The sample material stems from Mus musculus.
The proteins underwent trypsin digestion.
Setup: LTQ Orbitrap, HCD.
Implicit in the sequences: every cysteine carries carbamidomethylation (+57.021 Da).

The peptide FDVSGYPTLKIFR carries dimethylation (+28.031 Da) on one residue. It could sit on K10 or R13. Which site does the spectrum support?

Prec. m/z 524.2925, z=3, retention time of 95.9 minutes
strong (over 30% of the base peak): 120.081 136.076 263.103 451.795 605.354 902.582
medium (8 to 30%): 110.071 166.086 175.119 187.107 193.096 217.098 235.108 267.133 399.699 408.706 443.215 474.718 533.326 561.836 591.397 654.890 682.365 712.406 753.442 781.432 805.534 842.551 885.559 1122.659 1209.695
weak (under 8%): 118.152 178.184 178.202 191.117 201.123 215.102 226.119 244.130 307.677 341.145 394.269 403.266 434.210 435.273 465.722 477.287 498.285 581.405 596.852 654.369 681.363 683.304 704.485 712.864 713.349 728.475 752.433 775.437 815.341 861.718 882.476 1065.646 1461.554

So it is K10: FDVSGYPTLK(me2)IFR. The observation of y(1) at 175.119 and y(3) at 435.273 is consistent with K10 and inconsistent with R13.

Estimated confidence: fairly high
Interpreted peaks:
120.081  imm F
136.076  imm Y
175.119  y(1)
187.107  internal VS
215.102  internal DV
226.119  internal VSG-H2O
235.108  a(2)
244.130  internal VSG
263.103  b(2)
394.269  y(6)-H2O^2+
403.266  y(6)^2+
435.273  y(3)
451.795  y(7)^2+
533.326  y(8)^2+
561.836  y(9)^2+
581.405  internal PTLK(me2)I
591.397  y(4)
605.354  y(10)^2+
654.890  y(11)^2+
704.485  y(5)
712.406  y(12)^2+
728.475  internal PTLK(me2)IF
805.534  y(6)
885.559  y(7)-NH3
902.582  y(7)
1065.646  y(8)
1122.659  y(9)
1209.695  y(10)